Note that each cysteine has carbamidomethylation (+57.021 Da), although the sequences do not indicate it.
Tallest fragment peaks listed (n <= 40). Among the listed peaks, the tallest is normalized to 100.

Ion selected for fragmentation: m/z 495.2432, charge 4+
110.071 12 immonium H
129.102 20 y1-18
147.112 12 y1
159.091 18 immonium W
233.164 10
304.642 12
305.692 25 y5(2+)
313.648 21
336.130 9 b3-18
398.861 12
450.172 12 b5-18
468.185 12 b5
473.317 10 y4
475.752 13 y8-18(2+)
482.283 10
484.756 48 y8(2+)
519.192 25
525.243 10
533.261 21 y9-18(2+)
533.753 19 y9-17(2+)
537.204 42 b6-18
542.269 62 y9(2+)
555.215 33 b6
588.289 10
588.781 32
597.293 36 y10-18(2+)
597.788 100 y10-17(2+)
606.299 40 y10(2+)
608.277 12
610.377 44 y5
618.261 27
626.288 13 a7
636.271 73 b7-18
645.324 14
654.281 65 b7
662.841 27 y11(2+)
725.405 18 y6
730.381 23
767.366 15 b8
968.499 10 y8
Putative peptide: ESHGGSVLQDGWDHRGLK (confidence 0.99)
Modified residues: none; Molecular formula: C84H128N28O28; Theoretical neutral mass: 1976.9453 Da; Mass error: -0.8 ppm; Protein's organism: Homo sapiens; Observed mass: 1976.944 Da

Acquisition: In terms of species, the sample is from Homo sapiens. Digestion of the proteins employed trypsin. These are HCD spectra.